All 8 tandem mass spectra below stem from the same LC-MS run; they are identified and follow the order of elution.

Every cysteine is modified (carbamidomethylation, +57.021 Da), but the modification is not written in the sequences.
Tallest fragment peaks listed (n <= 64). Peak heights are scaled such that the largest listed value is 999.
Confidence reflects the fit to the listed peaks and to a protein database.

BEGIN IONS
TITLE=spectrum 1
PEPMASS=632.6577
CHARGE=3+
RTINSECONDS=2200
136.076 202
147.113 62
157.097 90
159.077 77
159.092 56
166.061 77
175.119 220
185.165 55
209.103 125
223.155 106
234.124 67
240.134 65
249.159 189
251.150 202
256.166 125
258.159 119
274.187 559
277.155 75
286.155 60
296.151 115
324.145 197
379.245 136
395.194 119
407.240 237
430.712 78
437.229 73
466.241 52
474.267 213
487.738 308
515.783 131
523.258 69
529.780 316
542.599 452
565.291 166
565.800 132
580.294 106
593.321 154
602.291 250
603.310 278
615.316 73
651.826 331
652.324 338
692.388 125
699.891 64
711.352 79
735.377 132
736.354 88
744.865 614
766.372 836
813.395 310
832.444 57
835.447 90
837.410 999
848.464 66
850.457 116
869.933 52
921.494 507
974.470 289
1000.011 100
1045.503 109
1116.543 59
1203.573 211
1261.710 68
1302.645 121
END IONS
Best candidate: GVIHWVSAAHAYEAEVR selected as M+1 (prob. 0.99)
Modified residues: none
Order taken from the database: G1-V2, A14-E15
Annotated peaks: Y immonium = 136.076, b2 = 157.097, int. SA = 159.077, W immonium = 159.092, y1 = 175.119, int. AH = 209.103, int. IH-28 = 223.155, int. IH = 251.150, int. WV-28 = 258.159, y2 = 274.187, int. WV = 286.155, int. HW-28 = 296.151, int. HW = 324.145, a4 = 379.245, b4 = 407.240, int. IHW = 437.229, y4 = 474.267, y8^2 = 487.738, y9^2 = 523.258, b10^2 = 529.780, y14^3 = 542.599, y15^3 = 580.294, b5 = 593.321, y11^2 = 602.291, y5 = 603.310, y12^2 = 651.826, y12^2 iso1 = 652.324, b6 = 692.388, b13^2 = 711.352, y13-17^2 = 736.354, y13^2 = 744.865, y6 = 766.372, y14^2 = 813.395, b8-18 = 832.444, y7 = 837.410, b8 = 850.457, y15^2 = 869.933, b9 = 921.494, y8 = 974.470, y9 = 1045.503, y10 = 1116.543, y11 = 1203.573, y12 = 1302.645

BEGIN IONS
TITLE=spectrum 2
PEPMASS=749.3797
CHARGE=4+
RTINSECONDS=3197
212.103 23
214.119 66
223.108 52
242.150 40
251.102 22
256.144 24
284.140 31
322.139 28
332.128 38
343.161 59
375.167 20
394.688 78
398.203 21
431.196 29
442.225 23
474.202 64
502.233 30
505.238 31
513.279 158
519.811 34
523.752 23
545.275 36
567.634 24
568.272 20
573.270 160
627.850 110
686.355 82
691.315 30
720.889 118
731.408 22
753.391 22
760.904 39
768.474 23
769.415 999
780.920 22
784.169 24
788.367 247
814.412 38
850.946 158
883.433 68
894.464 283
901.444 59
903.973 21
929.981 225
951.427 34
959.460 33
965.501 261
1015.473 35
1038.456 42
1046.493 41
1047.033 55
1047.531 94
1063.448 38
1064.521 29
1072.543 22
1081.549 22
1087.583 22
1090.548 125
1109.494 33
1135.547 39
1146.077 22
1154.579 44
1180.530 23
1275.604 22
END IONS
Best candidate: AAAEMVIQSYAASYPWSENRGPAIAIAR selected as M+1 (prob. 0.99)
Modified residues: none
Order taken from the database: S17-E18, N19-R20, G21-R28
Annotated peaks: b3 = 214.119, int. SY-28 = 223.108, int. IQ = 242.150, int. SY = 251.102, int. PW-28 = 256.144, int. PW = 284.140, int. SYA = 322.139, int. AEM = 332.128, b4 = 343.161, int. AEMV = 431.196, b5 = 474.202, y14^3 = 513.279, y10^2 = 519.811, a6 = 545.275, y15^3 = 567.634, b6 = 573.270, y12^2 = 627.850, b7 = 686.355, y13^2 = 720.889, y14-17^2 = 760.904, y8 = 768.474, y14^2 = 769.415, b8 = 814.412, y15^2 = 850.946, b9-18 = 883.433, y16^2 = 894.464, b9 = 901.444, y17^2 = 929.981, y18^2 = 965.501, b10-18 = 1046.493, y19^2 = 1047.033, y19^2 iso1 = 1047.531, y20-18^2 = 1081.549, y20^2 = 1090.548, b11 = 1135.547, y21^2 = 1154.579, b13-18 = 1275.604

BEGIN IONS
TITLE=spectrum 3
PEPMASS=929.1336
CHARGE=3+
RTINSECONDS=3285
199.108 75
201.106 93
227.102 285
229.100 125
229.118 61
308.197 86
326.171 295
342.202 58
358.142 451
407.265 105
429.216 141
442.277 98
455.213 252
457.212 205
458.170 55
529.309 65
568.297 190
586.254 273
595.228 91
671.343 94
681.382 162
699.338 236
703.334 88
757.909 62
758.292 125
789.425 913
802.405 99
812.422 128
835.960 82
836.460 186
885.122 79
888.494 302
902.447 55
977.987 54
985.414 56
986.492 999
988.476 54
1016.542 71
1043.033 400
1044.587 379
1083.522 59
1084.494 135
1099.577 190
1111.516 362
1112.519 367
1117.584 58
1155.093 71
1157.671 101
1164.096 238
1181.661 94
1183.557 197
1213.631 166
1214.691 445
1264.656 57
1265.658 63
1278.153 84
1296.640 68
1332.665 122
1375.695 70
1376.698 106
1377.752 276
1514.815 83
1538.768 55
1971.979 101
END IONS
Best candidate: MPEVEILPACEHYGLGVVPYSPVAR selected as M+2 (prob. 0.99)
Modified residues: only the fixed ones
Order taken from the database: M1-P2, P8-A9, C10-E11, G16-V17, P19-Y20, P22-R25
Annotated peaks: int. PE-28 = 199.108, a2 = 201.106, int. PE = 227.102, b2 = 229.100, int. EV = 229.118, int. PEV = 326.171, int. VEI = 342.202, b3 = 358.142, a4 = 429.216, y4 = 442.277, int. PEVE = 455.213, b4 = 457.212, int. PACE = 458.170, y5 = 529.309, int. PEVEI = 568.297, b5 = 586.254, int. PACEH = 595.228, a6 = 671.343, int. PEVEIL = 681.382, b6 = 699.338, y14^2 = 757.909, int. PACEHY = 758.292, y7 = 789.425, b7 = 812.422, y8 = 888.494, y16^2 = 902.447, y18^2 = 986.492, y19^2 = 1043.033, y10 = 1044.587, y20^2 = 1099.577, y21-18^2 = 1155.093, y11 = 1157.671, y21^2 = 1164.096, y22^2 = 1213.631, y12 = 1214.691, y23^2 = 1278.153, y13 = 1377.752, y14 = 1514.815, y18 = 1971.979

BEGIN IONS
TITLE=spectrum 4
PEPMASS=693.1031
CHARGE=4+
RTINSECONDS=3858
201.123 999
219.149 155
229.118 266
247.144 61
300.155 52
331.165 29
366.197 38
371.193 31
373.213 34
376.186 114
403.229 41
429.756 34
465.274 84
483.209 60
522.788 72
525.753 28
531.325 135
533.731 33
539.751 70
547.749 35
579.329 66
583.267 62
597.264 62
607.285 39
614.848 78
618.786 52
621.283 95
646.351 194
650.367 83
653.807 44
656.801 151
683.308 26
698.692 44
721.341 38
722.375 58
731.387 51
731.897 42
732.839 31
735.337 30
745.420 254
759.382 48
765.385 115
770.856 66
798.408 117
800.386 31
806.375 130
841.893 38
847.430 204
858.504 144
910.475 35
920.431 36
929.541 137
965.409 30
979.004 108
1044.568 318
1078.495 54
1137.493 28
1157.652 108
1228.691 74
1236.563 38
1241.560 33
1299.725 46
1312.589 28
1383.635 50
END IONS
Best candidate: DIFVEAHHEDLYAAIDALVDKLDR selected as M+1 (prob. 0.99)
Modified residues: none
Order taken from the database: D1-I2, L22-R24
Annotated peaks: a2 = 201.123, int. FV-28 = 219.149, b2 = 229.118, int. FV = 247.144, int. VEA = 300.155, int. AAID = 371.193, y6^2 = 373.213, b3 = 376.186, y3 = 403.229, y7^2 = 429.756, y8^2 = 465.274, y9^2 = 522.788, y4 = 531.325, b9^2 = 539.751, y10^2 = 579.329, b10^2 = 597.264, y11^2 = 614.848, y5 = 646.351, y12^2 = 650.367, b11^2 = 653.807, y18^3 = 698.692, y19^3 = 722.375, y13^2 = 731.897, b12^2 = 735.337, y6 = 745.420, y20^3 = 765.385, b13^2 = 770.856, y21^3 = 798.408, b14^2 = 806.375, y22^3 = 847.430, y7 = 858.504, y16^2 = 910.475, b16^2 = 920.431, y8 = 929.541, y17^2 = 979.004, y9 = 1044.568, b9 = 1078.495, y10 = 1157.652, y11 = 1228.691, y12 = 1299.725

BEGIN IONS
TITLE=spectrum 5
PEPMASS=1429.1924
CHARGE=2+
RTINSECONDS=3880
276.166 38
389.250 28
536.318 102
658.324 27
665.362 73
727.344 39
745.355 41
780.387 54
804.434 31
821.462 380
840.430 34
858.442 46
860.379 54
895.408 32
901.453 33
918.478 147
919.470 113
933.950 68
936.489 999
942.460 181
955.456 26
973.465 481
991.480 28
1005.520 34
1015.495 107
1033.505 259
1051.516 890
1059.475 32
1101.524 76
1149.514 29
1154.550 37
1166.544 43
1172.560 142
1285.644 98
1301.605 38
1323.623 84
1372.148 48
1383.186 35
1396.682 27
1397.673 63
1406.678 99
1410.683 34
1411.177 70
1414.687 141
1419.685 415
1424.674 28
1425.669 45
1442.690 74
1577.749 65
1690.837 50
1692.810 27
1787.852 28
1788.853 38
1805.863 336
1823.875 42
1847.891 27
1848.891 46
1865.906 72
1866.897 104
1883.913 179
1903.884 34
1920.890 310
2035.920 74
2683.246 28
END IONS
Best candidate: IPTVCSSLDQALEYLDN[+0.9840]DREFLTR selected as M+1 (prob. 0.90)
Modified residues: deamidation on N17
Order taken from the database: T3-S6, T23-R24
Annotated peaks: y2 = 276.166, y3 = 389.250, y4 = 536.318, b6 = 658.324, y5 = 665.362, b7-18 = 727.344, b7 = 745.355, y6-17 = 804.434, y6 = 821.462, b8-18 = 840.430, b8 = 858.442, y7-18 = 918.478, y7-17 = 919.470, y15-17^2 = 933.950, y7 = 936.489, y15^2 = 942.460, b9-18 = 955.456, b9 = 973.465, y8-18 = 1033.505, y8 = 1051.516, b10 = 1101.524, y9-17 = 1149.514, b11-18 = 1154.550, y9 = 1166.544, b11 = 1172.560, b12 = 1285.644, y22^2 = 1323.623, y23^2 = 1372.148, b13-18 = 1396.682, b13-17 = 1397.673, b13 = 1414.687, p-18^2 = 1419.685, y11-18 = 1424.674, y11-17 = 1425.669, y11 = 1442.690, b14 = 1577.749, b15 = 1690.837, b16-18 = 1787.852, b16-18 iso1 = 1788.853, b16 = 1805.863, y15-18 = 1865.906, y15-17 = 1866.897, y15 = 1883.913, b17 = 1920.890, b18 = 2035.920

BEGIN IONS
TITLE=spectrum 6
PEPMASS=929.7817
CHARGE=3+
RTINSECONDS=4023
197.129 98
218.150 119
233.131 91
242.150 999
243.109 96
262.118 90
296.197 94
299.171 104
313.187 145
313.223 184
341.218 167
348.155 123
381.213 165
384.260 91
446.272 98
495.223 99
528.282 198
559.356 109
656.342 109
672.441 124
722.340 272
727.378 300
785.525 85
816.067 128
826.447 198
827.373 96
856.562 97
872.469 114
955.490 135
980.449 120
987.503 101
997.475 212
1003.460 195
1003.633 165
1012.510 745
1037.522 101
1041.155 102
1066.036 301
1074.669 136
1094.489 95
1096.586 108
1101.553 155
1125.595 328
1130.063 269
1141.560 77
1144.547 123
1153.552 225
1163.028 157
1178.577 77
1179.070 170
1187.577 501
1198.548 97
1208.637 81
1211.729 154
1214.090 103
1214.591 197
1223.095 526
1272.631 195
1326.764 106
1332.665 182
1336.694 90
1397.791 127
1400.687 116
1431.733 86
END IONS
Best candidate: SPYFFNAGLFNQGAM[+15.9949]LGEVAQFYAK selected as M+1 (prob. 0.99)
Modified residues: oxidation on M15
Order taken from the database: S1-Y3, F5-A7, G8-L9, N11-Q12, G13-A14, A24-K25
Annotated peaks: y2 = 218.150, int. AGL = 242.150, int. NAG = 243.109, int. VAQ = 299.171, b3 = 348.155, y3 = 381.213, b4 = 495.223, y4 = 528.282, y5 = 656.342, y6 = 727.378, y7 = 826.447, b7 = 827.373, y8 = 955.490, b9-17 = 980.449, b9 = 997.475, y9 = 1012.510, y10 = 1125.595, b10 = 1144.547, y11-64 = 1208.637, y11 = 1272.631, y13-64 = 1336.694, y13 = 1400.687

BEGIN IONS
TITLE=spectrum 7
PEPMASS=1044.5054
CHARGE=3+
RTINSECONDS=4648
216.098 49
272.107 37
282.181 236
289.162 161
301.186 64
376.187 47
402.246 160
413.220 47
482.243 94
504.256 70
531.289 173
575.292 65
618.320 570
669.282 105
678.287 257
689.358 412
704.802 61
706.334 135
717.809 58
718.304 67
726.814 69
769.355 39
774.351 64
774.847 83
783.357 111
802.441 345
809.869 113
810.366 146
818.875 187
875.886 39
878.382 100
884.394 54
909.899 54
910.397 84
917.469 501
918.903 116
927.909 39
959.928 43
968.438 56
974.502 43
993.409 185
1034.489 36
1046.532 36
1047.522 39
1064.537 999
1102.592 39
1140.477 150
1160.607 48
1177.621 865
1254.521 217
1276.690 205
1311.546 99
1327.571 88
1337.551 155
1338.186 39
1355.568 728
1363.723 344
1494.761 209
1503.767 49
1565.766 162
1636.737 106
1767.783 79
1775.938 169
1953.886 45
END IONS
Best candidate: RFAEAMGDDFNTPIAMSVLFDLASEINR selected as M+1 (prob. 0.99)
Modified residues: none
Order taken from the database: R1-E4, G7-D8, N27-R28
Annotated peaks: int. NT = 216.098, int. PIA = 282.181, y2 = 289.162, int. LFD = 376.187, y3 = 402.246, int. PIAM = 413.220, b4 = 504.256, y4 = 531.289, b5 = 575.292, y5 = 618.320, b12-18^2 = 669.282, b12^2 = 678.287, y6 = 689.358, b6 = 706.334, b13-18^2 = 717.809, b13-17^2 = 718.304, b13^2 = 726.814, b14-18^2 = 774.351, b14-17^2 = 774.847, b14^2 = 783.357, y7 = 802.441, b15-18^2 = 809.869, b15-17^2 = 810.366, b15^2 = 818.875, b16-17^2 = 875.886, b8 = 878.382, b16^2 = 884.394, y8 = 917.469, b17-18^2 = 918.903, b17^2 = 927.909, b18-18^2 = 968.438, b9 = 993.409, y9-18 = 1046.532, y9 = 1064.537, b10 = 1140.477, y10 = 1177.621, b11 = 1254.521, y11 = 1276.690, a12 = 1327.571, b12-18 = 1337.551, b12 = 1355.568, y12 = 1363.723, y13 = 1494.761, b15 = 1636.737, b16 = 1767.783, y16 = 1775.938, b18 = 1953.886

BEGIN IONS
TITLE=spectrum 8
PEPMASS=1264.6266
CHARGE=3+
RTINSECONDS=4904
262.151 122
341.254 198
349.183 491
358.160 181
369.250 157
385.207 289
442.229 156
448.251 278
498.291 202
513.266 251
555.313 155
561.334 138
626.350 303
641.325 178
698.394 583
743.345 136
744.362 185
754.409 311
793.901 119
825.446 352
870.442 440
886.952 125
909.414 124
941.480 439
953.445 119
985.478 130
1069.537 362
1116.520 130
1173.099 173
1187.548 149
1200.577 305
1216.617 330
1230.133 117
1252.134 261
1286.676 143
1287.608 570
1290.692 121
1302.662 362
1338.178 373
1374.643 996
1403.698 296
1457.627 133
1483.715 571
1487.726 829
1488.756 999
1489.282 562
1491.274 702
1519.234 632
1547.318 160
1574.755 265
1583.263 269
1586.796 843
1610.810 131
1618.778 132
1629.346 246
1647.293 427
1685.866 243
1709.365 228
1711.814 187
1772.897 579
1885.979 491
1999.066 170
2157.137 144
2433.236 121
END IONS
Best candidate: LAALEGAQACMATASGMSAILSVVLSSMQAGDHLVSSR selected as M+1 (prob. 0.99)
Modified residues: only the fixed ones
Order taken from the database: L1-L4, G16-M17, S18-A19, G31-D32, S37-R38
Annotated peaks: y2 = 262.151, a4 = 341.254, y3 = 349.183, b4 = 369.250, int. AALE = 385.207, y4 = 448.251, b5 = 498.291, b6 = 555.313, y5 = 561.334, b7 = 626.350, y6 = 698.394, y14^2 = 744.362, b8 = 754.409, y15^2 = 793.901, b9 = 825.446, y8 = 870.442, y17^2 = 886.952, y9 = 941.480, b10 = 985.478, y10 = 1069.537, b11 = 1116.520, y23^2 = 1173.099, b12 = 1187.548, y11 = 1200.577, y24^2 = 1216.617, y25^2 = 1252.134, y12 = 1287.608, y26^2 = 1302.662, y27^2 = 1338.178, y13 = 1374.643, y28^2 = 1403.698, y29^2 = 1483.715, y14 = 1487.726, y30^2 = 1519.234, y31-17^2 = 1574.755, y31^2 = 1583.263, y15 = 1586.796, y32^2 = 1618.778, y33^2 = 1647.293, y16 = 1685.866, y34^2 = 1711.814, y17 = 1772.897, y18 = 1885.979, y19 = 1999.066, y21 = 2157.137

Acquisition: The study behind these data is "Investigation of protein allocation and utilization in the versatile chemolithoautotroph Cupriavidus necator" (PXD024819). Sample species: Cupriavidus necator H16. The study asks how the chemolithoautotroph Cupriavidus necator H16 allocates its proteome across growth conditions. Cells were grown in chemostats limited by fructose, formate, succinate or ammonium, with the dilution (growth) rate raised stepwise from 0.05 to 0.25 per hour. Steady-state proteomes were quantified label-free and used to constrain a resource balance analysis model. Conditions of this sample: strain: H16 (DSM 428); genome: GCA_000009285.2; material: whole cells; setting: chemostat steady state; medium: minimal medium, ammonium limitation (fructose carbon source); dilution rate: 0.20 per hour. Enzyme used for proteolysis: trypsin. Fragmentation: HCD; instrument: Q Exactive HF.